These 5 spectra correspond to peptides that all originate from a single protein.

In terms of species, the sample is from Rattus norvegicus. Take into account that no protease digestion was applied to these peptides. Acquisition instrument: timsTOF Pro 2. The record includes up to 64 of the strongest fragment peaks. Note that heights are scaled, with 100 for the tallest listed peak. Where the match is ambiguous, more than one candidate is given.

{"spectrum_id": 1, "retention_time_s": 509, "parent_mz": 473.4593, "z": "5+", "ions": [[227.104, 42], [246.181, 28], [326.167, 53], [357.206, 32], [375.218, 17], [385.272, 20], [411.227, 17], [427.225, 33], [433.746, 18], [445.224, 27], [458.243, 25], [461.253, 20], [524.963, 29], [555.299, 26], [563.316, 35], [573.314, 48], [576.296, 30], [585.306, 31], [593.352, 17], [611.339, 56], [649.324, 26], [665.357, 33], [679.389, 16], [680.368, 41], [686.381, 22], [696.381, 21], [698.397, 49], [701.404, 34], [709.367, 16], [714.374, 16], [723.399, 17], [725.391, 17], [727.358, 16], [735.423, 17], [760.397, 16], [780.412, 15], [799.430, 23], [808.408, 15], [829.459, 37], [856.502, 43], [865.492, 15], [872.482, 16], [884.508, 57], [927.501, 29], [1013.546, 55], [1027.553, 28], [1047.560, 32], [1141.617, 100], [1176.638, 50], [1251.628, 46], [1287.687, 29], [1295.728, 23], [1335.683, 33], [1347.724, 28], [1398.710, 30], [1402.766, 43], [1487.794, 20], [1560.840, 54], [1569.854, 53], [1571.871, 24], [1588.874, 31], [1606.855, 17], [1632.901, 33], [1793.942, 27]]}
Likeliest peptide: SPKKKESVEKAM(+15.99)KTTTTPEVK
Confidence: almost certain
What each peak is:
mz,ion
246.181,y2
326.167,int. PEV
357.206,y3-H2O
375.218,y3
433.746,b8-H2O^2
555.299,y5-H2O
573.314,y5
576.296,y10^2
680.368,b12^2
698.397,b6
735.423,b13-H2O^2
856.502,a8
884.508,b8
1013.546,b9
1141.617,b10
1295.728,b12-CH4SO
1487.794,b13
1560.840,y14-H2O
1571.871,b14-NH3
1588.874,b14

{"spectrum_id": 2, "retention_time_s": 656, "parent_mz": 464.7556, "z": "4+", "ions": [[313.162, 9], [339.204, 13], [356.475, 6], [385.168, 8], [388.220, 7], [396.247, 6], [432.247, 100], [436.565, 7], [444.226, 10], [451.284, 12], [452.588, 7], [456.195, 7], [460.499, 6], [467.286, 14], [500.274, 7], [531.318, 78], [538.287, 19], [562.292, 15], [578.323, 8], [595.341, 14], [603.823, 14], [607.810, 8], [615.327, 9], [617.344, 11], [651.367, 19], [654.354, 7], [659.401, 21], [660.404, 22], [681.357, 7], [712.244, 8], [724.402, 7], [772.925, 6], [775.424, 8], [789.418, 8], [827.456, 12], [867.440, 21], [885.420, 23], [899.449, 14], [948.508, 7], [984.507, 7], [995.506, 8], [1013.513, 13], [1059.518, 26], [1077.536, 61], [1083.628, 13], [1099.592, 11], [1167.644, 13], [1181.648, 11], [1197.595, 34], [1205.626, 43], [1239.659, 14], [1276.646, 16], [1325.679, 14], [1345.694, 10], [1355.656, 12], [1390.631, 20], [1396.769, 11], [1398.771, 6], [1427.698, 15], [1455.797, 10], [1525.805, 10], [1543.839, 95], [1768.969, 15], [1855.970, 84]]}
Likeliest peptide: SPKPGALKESSDKVSRVA
Confidence: almost certain
What each peak is:
mz,ion
432.247,y4
460.499,precursor-NH3^4
467.286,int. PGALK
531.318,y5
538.287,b6
651.367,b7
654.354,b13-H2O^2
659.401,y6
827.456,y16-H2O^2
948.508,y9
1059.518,y10-H2O
1077.536,y10
1197.595,b12
1205.626,y11
1325.679,b13
1525.805,y15-H2O
1543.839,y15
1768.969,y17
1855.970,precursor

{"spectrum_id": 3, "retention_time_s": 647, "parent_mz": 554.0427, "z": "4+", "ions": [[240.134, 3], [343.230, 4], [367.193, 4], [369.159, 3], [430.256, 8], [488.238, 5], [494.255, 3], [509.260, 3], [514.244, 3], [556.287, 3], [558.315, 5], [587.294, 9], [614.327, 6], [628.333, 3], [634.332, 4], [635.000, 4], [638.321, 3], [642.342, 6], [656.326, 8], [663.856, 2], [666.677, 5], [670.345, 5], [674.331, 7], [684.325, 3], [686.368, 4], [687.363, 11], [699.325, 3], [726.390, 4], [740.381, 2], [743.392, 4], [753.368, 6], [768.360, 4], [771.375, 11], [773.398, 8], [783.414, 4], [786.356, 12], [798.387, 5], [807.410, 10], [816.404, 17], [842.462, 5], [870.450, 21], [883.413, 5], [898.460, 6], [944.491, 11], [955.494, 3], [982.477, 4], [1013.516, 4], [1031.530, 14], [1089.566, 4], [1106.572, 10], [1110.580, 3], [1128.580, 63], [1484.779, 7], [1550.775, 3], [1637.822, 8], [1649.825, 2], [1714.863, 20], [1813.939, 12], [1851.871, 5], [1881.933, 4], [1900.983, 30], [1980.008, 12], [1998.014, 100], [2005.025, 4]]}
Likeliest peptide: SKPSVTEKEVPSKEEQSPVK
Confidence: almost certain
What each peak is:
mz,ion
343.230,y3
430.256,y4
514.244,int. PSVTE
556.287,y10-NH3^2
558.315,y5
614.327,y11^2
634.332,y17^3
642.342,int. PSVTEK
666.677,y18^3
670.345,y6-NH3
687.363,y6
699.325,int. PSKEEQ
798.387,y7-H2O
807.410,y14^2
816.404,y7
898.460,y16-H2O^2
944.491,y8
1013.516,y9-H2O
1031.530,y9
1110.580,y10-H2O
1128.580,y10
1484.779,y13
1637.822,b15-H2O
1714.863,y15
1813.939,y16
1900.983,y17
1980.008,y18-H2O
1998.014,y18

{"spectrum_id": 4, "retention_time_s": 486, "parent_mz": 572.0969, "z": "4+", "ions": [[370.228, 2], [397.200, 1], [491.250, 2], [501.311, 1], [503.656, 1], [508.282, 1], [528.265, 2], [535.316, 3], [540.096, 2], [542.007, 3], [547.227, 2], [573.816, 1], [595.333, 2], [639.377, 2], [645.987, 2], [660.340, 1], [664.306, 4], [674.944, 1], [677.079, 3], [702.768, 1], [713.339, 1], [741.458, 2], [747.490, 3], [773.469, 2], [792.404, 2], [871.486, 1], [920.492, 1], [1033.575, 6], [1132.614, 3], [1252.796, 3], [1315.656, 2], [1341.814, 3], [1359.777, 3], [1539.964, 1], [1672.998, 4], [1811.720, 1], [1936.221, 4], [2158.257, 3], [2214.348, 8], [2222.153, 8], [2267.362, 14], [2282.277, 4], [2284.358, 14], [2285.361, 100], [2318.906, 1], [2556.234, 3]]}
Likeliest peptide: AGKLKDKGKVKVIKKEGKTTE
Confidence: almost certain
What each peak is:
mz,ion
508.282,y9-H2O^2
595.333,b6-H2O
639.377,y17^3
664.306,y6
674.944,b13-NH3^2
677.079,y18^3
741.458,b7
747.490,b14^2
792.404,y7
920.492,y8
1033.575,y9
1132.614,y10
1252.796,b12
1341.814,y12-H2O
1359.777,y12
1672.998,y15
1936.221,b18
2214.348,y20
2285.361,precursor

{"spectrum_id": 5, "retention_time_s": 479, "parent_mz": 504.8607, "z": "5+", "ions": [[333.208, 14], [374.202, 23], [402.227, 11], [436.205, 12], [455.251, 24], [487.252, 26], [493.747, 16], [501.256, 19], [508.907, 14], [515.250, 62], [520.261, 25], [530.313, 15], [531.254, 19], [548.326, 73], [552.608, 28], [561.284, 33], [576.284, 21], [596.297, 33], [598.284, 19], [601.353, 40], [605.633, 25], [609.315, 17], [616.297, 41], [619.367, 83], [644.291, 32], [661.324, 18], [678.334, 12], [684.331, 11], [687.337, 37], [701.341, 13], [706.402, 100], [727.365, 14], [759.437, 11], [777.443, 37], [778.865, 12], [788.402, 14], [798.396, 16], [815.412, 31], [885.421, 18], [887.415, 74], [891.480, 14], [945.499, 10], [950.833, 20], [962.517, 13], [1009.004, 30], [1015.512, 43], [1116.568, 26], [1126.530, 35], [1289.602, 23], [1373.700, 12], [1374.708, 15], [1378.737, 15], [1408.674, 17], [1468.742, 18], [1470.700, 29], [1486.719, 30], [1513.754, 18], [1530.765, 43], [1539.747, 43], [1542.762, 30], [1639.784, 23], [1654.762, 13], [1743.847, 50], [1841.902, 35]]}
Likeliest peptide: ATRGEEKDKETKNAANASASKSVK
Confidence: almost certain
What each peak is:
mz,ion
333.208,y3
374.202,int. SASK
402.227,int. SKSV
487.252,a5
501.256,precursor-H2O^5
515.250,b5
520.261,b14^3
530.313,y5-H2O
548.326,y5
601.353,y6-H2O
605.633,b17^3
616.297,a6
619.367,y6
644.291,b6
678.334,b12-H2O^2
687.337,b12^2
706.402,y7
759.437,y8-H2O
777.443,y8
815.412,b15^2
887.415,b8
891.480,y9
945.499,y10-NH3
962.517,y10
1015.512,b9
1126.530,b10-H2O
1373.700,b12
1374.708,b12+i
1470.700,b13-NH3
1743.847,b16

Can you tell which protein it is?
Microtubule-associated protein 1B (Map1b, P15205).